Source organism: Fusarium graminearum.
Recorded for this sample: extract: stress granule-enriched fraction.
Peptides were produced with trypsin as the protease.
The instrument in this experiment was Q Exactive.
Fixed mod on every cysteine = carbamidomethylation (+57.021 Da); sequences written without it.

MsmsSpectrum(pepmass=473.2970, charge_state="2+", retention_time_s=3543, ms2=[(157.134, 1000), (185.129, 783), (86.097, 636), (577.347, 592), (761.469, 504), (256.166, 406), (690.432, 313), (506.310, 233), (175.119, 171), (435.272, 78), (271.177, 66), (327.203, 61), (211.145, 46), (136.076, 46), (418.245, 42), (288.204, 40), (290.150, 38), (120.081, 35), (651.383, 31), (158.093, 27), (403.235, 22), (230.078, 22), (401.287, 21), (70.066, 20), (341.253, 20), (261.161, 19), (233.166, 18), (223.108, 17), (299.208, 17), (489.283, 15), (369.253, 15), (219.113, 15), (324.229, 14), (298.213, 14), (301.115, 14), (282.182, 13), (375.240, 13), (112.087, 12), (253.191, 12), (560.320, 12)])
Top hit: ALALAAFLR
Posterior probability: 99%
Other candidates: nothing close
Mods: none
Elemental formula: C45H76N12O10
Error: -1.4 ppm
Bond coverage: 7 of 8
Protein: Translocation protein SEC62 (FUG_LOCUS356155, A0A4U9FCM9)
Position in protein: 114-122
Stretches of unproven order: A1-L2
What each peak is:
| m/z | ion |
|---|---|
| 175.119 | y1 |
| 288.204 | y2 |
| 435.272 | y3 |
| 506.310 | y4 |
| 577.347 | y5 |
| 690.432 | y6 |
| 761.469 | y7 |
| 185.129 | b2 |
| 256.166 | b3 |
| 369.253 | b4 |
| 158.093 | y1-NH3 |
| 271.177 | y2-NH3 |
| 418.245 | y3-NH3 |
| 489.283 | y4-NH3 |
| 560.320 | y5-NH3 |
| 157.134 | a2 |
| 341.253 | a4 |
| 219.113 | int(AF) |
| 233.166 | int(FL-CO) |
| 261.161 | int(FL) |
| 290.150 | int(AAF) |
| 298.213 | int(LAL) |
| 327.203 | int(ALAA) |
| 403.235 | int(LAAF) |
| 86.097 | Imm-L/I |
| 112.087 | Imm-R-NH3 |
| 120.081 | Imm-F |